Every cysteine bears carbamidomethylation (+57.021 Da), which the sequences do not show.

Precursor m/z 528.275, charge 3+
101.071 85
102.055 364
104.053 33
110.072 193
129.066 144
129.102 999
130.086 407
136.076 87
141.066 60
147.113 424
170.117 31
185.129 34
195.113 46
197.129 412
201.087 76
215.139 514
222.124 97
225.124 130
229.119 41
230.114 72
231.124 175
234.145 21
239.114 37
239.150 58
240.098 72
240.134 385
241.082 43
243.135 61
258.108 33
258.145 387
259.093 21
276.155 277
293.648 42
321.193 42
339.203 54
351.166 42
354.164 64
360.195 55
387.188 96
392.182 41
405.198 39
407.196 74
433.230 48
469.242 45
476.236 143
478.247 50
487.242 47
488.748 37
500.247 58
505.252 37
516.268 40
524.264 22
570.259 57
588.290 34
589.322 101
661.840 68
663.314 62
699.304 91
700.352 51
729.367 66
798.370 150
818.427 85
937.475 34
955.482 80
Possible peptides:
- ELEQKHTQLAEEK: 0.99
PTMs: none
Molecular formula: C67H111N19O25
Calculated mass: 1581.7999 Da
Explained intensity: 66%
Cleavages seen: 8 of 12
Species: Mus musculus
Measured neutral mass: 1581.803 Da
Interpreted peaks: 101.071 -> Imm-Q; 102.055 -> a1; 110.072 -> Imm-H; 129.102 -> y1-18; 130.086 -> y1-17; 147.113 -> y1; 185.129 -> internal LA; 201.087 -> internal AE; 215.139 -> a2; 225.124 -> b2-18; 230.114 -> internal TQ; 239.114 -> internal HT; 240.098 -> internal EQ-18; 241.082 -> internal EE-18; 243.135 -> b2; 258.108 -> internal EQ; 258.145 -> y2-18; 259.093 -> internal EE; 276.155 -> y2; 354.164 -> b3-18; 387.188 -> y3-18; 405.198 -> y3; 469.242 -> y8-18(2+); 476.236 -> y4; 478.247 -> y8(2+); 488.748 -> b8-18(2+); 589.322 -> y5; 661.840 -> y11-18(2+); 700.352 -> y6-17; 818.427 -> y7; 937.475 -> y8-18; 955.482 -> y8

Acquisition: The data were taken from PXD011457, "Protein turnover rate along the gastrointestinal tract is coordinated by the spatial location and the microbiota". The sample material stems from Mus musculus. Sample conditions: fraction: SAX fraction pH 3. enzyme=trypsin. Ion dissociation was performed by HCD.